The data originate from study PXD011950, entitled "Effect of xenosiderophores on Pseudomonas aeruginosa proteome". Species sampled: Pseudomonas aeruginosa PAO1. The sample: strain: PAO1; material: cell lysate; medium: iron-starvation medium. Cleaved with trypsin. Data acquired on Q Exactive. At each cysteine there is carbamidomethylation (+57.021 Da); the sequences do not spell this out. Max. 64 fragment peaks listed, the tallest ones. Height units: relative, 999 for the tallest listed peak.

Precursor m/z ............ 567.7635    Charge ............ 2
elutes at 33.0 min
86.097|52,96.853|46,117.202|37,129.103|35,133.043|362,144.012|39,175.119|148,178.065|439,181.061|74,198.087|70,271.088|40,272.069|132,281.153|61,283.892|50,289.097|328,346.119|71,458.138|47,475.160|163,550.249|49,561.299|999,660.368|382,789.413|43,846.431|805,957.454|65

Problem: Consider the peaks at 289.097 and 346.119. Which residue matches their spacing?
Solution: A residue mass of 57.021, that of glycine (G), matches the observed gap of 57.022.

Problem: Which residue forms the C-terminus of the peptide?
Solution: Residue: arginine (R).

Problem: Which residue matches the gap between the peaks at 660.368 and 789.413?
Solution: Gap 129.045: glutamate (E), residue mass 129.043.

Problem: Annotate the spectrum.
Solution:
- 175.119: y1
- 561.299: y5
- 281.153: y5 2+
- 660.368: y6
- 789.413: y7
- 846.431: y8
- 289.097: b2
- 346.119: b3
- 475.160: b4
- 271.088: b2-H2O
- 272.069: b2-NH3
- 458.138: b4-NH3
- 133.043: a1

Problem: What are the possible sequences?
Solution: CQGEVPSTTR (confidence 99%)

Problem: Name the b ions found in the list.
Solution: b2, b3 and b4.

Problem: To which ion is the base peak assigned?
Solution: At m/z 561.299: y5, corresponding to the last 5 residues (PSTTR), charge 1+.